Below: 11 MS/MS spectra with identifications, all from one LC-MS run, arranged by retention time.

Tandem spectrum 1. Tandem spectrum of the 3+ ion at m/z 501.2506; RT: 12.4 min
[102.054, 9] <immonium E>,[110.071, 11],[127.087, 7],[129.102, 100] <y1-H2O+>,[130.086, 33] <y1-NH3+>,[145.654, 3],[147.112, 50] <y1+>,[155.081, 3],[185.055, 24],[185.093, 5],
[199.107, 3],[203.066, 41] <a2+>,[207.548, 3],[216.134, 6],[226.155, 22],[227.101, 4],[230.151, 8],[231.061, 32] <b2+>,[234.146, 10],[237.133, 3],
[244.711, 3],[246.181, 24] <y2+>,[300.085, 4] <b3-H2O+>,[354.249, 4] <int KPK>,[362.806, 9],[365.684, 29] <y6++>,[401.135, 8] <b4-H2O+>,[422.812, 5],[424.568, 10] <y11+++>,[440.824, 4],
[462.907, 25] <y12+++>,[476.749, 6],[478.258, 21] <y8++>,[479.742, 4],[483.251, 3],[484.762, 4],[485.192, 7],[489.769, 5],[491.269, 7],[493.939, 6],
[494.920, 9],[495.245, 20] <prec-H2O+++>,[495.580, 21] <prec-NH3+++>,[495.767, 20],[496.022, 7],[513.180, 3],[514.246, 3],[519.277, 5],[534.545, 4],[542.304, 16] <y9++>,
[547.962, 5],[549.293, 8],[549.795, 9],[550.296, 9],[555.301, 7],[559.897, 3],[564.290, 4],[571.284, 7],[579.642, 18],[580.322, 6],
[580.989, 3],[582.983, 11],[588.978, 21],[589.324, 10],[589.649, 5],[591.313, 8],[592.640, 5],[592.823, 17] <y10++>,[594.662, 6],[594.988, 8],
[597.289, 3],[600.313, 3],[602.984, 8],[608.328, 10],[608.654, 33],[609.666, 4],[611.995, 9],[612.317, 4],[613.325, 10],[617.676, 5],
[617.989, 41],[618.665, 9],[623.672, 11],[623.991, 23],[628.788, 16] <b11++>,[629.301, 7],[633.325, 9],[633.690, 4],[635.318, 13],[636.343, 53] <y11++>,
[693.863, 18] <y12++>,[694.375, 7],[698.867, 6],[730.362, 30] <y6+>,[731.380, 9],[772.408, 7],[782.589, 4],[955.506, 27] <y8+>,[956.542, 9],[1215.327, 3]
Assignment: DDSTKPKPEEEVK
Conf.: 99%
PTMs: none
Monoisotopic mass: 1500.7308 Da
Share of listed intensity explained: 49%
From protein: BRO1 domain-containing protein BROX (BROX, Q5VW32)
Stretches of unproven order: P6-K7, P8-E11

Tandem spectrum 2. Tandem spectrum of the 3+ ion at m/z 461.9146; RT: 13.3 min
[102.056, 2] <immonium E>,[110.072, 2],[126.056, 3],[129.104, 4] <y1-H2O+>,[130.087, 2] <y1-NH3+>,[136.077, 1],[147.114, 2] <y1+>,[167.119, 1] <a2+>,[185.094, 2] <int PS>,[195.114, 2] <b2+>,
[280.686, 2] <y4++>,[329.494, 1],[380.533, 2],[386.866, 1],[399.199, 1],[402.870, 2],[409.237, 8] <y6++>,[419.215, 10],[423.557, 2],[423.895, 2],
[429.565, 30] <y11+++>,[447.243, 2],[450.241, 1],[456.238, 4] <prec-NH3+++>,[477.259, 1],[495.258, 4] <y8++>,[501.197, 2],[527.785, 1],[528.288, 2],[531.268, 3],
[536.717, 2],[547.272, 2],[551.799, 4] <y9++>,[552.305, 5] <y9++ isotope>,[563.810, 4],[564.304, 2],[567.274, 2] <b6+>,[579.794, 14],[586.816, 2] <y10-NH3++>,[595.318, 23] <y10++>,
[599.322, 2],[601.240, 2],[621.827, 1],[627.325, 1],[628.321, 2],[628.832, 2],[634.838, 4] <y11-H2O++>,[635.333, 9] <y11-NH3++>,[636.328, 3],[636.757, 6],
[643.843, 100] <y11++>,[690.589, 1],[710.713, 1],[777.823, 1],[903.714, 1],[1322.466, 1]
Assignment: PPSLGDQETRRK
Conf.: 99%
PTMs: none
Monoisotopic mass: 1382.7266 Da
Share of listed intensity explained: 71%
From protein: Sperm-associated antigen 7 (SPAG7, O75391)
Stretches of unproven order: G5-D6, Q7-E8, T9-R11

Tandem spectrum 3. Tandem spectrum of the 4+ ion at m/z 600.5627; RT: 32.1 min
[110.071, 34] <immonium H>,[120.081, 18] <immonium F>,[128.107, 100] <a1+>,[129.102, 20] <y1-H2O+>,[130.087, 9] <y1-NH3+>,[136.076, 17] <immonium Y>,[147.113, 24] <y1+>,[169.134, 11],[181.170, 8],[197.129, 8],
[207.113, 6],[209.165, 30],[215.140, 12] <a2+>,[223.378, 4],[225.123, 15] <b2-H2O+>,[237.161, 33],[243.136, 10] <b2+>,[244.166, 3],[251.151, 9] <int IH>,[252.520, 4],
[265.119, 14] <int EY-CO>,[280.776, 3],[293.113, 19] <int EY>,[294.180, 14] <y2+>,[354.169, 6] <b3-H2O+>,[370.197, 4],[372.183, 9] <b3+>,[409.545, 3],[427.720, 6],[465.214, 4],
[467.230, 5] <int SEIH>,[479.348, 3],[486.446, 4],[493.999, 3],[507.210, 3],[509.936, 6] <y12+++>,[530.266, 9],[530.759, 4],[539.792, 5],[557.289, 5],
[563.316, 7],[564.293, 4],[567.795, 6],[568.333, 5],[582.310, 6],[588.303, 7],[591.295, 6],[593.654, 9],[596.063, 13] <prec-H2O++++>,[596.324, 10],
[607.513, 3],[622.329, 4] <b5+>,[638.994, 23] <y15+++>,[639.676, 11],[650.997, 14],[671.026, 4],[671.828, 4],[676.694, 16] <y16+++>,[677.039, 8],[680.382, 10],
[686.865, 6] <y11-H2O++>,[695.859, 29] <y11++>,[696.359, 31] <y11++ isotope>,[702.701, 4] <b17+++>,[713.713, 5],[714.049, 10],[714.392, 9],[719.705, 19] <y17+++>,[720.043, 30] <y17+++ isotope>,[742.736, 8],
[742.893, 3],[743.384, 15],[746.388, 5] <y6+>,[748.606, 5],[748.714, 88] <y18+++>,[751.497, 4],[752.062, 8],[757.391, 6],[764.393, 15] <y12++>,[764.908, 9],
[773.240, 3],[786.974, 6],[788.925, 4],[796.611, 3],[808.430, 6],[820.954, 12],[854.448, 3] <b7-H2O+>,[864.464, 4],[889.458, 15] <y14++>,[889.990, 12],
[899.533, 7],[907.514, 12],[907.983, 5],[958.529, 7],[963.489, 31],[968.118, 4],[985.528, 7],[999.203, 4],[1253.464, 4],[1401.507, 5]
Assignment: [+42.0106]-LSEIHHLHPEYVRVSEHFK
Conf.: 99%
PTMs: acetylation on the N-terminus
Monoisotopic mass: 2398.2182 Da
Share of listed intensity explained: 57%
From protein: Zinc finger CCCH-type antiviral protein 1 (ZC3HAV1, Q7Z2W4)
Stretches of unproven order: H6-L7, P9-R13, V14-H17

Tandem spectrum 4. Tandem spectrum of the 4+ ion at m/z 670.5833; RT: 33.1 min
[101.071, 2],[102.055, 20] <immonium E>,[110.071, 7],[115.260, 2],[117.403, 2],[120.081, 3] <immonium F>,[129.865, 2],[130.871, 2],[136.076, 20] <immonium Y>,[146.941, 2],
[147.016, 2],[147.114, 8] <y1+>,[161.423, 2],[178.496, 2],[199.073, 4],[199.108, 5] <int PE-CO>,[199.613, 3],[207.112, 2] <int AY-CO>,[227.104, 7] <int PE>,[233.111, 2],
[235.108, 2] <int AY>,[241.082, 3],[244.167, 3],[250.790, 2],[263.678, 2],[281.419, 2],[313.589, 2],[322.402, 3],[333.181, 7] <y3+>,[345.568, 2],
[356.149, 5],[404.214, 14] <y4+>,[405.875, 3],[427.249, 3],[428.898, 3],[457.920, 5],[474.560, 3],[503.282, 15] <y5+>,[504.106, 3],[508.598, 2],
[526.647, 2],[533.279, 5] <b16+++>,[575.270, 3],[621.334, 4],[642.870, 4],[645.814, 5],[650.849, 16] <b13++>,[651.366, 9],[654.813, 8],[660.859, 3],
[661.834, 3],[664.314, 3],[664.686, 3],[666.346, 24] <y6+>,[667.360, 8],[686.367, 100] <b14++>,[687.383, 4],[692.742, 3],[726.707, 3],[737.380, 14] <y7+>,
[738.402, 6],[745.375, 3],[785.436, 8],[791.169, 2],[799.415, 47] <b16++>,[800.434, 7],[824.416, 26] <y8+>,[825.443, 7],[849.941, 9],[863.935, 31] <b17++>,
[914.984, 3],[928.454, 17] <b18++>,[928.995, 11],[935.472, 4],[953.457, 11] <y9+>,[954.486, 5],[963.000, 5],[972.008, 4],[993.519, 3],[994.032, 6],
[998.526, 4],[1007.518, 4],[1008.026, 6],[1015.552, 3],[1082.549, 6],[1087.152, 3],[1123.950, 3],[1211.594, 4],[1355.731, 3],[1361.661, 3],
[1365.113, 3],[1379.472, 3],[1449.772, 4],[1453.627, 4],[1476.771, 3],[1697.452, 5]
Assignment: PRPFAGGGYRLGAAPEEESAYVAGEK
Conf.: 90%
PTMs: none
Monoisotopic mass: 2678.3089 Da
Share of listed intensity explained: 58%
From protein: NSFL1 cofactor p47 (NSFL1C, Q9UNZ2)
Stretches of unproven order: P1-A13, P15-E16, G24-E25

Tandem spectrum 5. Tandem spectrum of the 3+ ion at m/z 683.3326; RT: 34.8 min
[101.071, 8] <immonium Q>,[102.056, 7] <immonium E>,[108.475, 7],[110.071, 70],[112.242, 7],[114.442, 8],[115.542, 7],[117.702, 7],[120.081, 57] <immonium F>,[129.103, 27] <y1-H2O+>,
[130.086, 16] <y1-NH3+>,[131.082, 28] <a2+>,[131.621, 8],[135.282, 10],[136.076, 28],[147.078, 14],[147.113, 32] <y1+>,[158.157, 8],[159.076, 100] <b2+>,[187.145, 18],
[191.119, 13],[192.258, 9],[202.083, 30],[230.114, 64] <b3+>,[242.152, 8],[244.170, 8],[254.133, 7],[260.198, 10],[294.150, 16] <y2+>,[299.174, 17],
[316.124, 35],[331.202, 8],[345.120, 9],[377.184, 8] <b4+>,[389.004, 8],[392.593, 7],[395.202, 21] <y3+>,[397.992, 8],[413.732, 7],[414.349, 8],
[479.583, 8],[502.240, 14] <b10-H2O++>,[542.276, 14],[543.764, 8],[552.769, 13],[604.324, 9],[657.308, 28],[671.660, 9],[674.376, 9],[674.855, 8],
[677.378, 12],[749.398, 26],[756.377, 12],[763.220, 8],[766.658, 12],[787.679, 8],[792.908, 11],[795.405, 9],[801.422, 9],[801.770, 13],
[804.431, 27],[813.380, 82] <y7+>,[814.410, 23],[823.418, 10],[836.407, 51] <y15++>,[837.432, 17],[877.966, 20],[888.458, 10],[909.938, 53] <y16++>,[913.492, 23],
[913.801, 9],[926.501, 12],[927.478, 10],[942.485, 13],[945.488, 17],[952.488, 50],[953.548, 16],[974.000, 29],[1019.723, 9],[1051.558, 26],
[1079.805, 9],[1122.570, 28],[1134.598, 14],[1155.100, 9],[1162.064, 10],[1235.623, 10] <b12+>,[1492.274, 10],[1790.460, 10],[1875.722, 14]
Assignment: TGAFSERQGSTIGVDFTM[+15.9949]K
Conf.: 90%
PTMs: oxidation on M18
Monoisotopic mass: 2046.9681 Da
Share of listed intensity explained: 37%
From protein: Ras-related protein Rab-43 (RAB43, Q86YS6)
Stretches of unproven order: T1-G2, S5-I12, G13-F16

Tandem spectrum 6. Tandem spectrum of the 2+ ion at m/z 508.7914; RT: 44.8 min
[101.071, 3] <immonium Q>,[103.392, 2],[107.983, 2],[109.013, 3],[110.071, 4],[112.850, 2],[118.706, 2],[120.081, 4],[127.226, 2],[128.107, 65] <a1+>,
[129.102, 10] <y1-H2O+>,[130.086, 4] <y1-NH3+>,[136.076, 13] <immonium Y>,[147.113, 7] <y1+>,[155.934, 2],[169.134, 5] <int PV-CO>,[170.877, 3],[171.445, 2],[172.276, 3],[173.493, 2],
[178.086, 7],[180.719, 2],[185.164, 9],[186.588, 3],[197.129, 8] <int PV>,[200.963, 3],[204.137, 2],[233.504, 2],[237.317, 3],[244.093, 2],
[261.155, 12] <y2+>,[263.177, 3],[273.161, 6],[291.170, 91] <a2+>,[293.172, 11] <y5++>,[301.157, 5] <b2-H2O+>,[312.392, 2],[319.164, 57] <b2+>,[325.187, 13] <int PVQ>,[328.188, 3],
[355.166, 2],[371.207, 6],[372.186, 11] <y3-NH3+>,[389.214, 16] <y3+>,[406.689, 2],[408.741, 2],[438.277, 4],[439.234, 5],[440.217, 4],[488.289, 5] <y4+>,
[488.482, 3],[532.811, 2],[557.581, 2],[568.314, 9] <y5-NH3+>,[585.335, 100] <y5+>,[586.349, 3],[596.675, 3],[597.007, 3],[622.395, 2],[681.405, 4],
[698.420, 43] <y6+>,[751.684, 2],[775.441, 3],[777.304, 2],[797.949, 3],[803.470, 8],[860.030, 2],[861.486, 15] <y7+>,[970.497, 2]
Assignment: [+42.0106]-LYLPVQNK
Conf.: 99%
PTMs: acetylation on the N-terminus
Monoisotopic mass: 1015.5702 Da
Share of listed intensity explained: 77%
From protein: Cilia- and flagella-associated protein 20 (CFAP20, Q9Y6A4)
Stretches of unproven order: none

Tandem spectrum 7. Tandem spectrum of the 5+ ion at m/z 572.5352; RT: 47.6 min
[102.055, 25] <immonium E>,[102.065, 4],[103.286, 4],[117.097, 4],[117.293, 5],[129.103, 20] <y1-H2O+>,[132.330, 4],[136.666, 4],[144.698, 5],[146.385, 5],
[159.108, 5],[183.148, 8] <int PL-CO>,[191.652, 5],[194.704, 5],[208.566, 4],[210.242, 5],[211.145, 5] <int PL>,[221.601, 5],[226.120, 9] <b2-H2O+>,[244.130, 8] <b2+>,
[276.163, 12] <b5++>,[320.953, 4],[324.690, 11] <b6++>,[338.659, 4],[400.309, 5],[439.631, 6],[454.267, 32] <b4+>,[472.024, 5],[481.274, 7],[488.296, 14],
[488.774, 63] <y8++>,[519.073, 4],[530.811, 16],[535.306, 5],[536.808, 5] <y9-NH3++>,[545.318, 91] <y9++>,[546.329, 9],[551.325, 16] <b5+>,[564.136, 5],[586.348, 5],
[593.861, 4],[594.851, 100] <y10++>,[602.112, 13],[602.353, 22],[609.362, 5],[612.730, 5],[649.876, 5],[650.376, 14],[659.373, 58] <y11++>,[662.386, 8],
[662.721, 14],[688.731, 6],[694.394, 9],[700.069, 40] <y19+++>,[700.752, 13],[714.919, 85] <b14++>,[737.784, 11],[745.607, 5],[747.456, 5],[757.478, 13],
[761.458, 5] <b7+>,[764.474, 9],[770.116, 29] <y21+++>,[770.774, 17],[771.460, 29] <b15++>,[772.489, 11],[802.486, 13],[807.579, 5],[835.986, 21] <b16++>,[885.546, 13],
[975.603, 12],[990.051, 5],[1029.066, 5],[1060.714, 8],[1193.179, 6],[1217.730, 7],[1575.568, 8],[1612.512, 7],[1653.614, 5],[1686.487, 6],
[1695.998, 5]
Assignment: DKPLPPLLARVGGNIEVLGFNARQRK
Conf.: 90%
PTMs: none
Monoisotopic mass: 2857.6403 Da
Share of listed intensity explained: 60%
Stretches of unproven order: D1-K2, P3-L4, L8-N14, G19-K26

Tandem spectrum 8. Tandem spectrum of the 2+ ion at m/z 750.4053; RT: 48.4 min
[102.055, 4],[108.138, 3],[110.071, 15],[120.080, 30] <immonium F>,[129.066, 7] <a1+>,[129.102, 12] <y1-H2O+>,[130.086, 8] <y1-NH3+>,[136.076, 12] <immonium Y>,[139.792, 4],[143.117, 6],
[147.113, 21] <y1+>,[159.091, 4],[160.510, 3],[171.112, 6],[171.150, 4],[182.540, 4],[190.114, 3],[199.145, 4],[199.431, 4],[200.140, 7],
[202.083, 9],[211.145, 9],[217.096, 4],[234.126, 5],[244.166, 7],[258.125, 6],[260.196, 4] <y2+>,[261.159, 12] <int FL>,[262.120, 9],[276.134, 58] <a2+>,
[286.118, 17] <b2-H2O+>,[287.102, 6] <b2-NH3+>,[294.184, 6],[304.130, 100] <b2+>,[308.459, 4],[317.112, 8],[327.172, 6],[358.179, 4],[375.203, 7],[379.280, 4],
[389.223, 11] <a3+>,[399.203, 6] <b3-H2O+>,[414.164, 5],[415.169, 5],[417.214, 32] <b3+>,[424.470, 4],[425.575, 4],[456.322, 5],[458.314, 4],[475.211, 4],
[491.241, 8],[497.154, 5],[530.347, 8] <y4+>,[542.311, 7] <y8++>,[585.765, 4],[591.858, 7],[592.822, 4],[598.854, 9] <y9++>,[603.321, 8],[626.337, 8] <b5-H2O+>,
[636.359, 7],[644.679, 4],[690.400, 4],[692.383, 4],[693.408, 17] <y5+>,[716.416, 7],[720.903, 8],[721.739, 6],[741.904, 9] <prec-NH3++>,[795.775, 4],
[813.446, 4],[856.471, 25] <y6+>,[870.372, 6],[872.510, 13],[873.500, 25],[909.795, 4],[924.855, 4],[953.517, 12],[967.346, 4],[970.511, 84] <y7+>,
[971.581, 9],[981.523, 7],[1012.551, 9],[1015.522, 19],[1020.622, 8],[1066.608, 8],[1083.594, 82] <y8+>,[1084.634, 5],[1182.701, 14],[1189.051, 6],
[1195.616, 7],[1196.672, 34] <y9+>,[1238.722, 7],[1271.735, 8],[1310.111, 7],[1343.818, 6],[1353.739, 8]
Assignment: [+42.0106]-NFLINYYNRIK
Conf.: 99%
PTMs: acetylation on the N-terminus
Monoisotopic mass: 1498.7932 Da
Share of listed intensity explained: 57%
From protein: Sorting nexin-5 (SNX5, Q9Y5X3)
Stretches of unproven order: N1-F2, N8-R9

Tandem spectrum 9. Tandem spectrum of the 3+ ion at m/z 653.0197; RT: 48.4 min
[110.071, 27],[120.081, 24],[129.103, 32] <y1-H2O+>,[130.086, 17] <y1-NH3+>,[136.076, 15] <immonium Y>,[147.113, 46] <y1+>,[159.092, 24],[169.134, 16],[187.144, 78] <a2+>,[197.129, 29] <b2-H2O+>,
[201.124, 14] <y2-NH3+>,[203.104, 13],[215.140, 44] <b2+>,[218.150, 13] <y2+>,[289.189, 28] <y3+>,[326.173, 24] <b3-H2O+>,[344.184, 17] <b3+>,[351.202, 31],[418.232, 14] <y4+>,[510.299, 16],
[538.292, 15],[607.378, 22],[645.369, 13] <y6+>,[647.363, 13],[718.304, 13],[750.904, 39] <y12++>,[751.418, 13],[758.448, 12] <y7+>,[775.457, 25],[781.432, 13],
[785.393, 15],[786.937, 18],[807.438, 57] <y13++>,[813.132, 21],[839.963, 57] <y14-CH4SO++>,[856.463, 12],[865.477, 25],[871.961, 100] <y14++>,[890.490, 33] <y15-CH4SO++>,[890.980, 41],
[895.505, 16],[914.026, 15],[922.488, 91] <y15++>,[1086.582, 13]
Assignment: LTELLRYYM[+15.9949]LNIEAAK
Conf.: 99%
PTMs: oxidation on M9
Monoisotopic mass: 1956.0390 Da
Share of listed intensity explained: 64%
From protein: Sorting nexin-5 (SNX5, Q9Y5X3)
Stretches of unproven order: L5-M9, N11-I12

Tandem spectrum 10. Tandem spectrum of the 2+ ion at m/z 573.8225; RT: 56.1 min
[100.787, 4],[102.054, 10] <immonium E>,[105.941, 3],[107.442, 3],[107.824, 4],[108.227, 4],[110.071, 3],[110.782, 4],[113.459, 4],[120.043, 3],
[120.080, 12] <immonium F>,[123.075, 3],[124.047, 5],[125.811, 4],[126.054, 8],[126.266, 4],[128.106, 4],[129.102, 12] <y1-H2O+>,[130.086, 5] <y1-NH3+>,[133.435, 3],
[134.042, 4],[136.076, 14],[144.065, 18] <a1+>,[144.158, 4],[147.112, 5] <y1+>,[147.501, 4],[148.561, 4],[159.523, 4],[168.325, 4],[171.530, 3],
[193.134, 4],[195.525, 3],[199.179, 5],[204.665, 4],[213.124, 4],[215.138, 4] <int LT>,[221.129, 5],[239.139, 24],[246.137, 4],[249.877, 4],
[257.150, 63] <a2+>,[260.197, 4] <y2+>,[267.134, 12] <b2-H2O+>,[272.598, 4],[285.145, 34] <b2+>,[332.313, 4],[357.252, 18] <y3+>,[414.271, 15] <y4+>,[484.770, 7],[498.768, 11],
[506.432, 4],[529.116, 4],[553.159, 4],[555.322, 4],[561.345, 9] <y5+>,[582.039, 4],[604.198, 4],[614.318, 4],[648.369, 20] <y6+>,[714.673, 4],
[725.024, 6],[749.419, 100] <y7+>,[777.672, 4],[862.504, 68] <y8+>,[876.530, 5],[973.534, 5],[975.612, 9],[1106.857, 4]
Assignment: [+42.0106]-ELLTSFGPLK
Conf.: 99%
PTMs: acetylation on the N-terminus
Monoisotopic mass: 1145.6332 Da
Share of listed intensity explained: 62%
From protein: Splicing factor U2AF 65 kDa subunit (U2AF2, P26368)
Stretches of unproven order: E1-L2

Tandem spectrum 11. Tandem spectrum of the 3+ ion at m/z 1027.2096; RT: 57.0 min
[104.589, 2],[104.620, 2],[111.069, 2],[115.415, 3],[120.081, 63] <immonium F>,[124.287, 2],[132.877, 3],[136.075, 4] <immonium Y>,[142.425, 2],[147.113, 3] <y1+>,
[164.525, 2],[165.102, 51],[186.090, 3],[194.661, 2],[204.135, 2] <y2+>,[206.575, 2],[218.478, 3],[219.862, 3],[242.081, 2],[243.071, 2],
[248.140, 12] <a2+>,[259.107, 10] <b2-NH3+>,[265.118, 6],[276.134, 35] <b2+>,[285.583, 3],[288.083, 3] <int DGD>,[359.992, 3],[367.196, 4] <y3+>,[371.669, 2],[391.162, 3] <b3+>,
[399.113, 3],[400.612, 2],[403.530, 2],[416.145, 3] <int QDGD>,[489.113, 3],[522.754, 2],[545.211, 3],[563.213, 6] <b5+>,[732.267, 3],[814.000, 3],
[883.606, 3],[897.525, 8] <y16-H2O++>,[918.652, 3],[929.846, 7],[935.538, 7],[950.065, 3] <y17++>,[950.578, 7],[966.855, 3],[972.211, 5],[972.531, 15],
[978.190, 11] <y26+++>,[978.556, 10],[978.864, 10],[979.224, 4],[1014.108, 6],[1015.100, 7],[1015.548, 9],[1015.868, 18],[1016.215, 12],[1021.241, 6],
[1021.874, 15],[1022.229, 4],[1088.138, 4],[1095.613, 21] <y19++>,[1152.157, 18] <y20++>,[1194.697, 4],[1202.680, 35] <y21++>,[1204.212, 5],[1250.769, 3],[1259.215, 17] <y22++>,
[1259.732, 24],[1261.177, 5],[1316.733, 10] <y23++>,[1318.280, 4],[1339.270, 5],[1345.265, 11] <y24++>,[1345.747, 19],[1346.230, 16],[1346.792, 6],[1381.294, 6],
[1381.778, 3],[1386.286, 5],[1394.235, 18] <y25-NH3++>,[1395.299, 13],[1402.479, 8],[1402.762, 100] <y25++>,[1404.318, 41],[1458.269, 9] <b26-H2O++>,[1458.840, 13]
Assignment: FQDGDLTLYQSNTILRHLGRTLGLYGK
Conf.: 90%
PTMs: none
Monoisotopic mass: 3078.6251 Da
Share of listed intensity explained: 47%
From protein: Glutathione S-transferase P (GSTP1, P09211)
Stretches of unproven order: Y9-Q10, S11-L24

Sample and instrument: In terms of species, the sample is from Homo sapiens. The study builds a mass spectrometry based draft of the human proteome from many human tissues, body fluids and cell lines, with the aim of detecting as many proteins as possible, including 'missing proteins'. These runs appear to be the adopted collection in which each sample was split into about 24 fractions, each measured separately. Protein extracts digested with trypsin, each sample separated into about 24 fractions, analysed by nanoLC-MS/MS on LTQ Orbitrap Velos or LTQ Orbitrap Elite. The proteins had been digested by trypsin. Fragment ions were generated by HCD.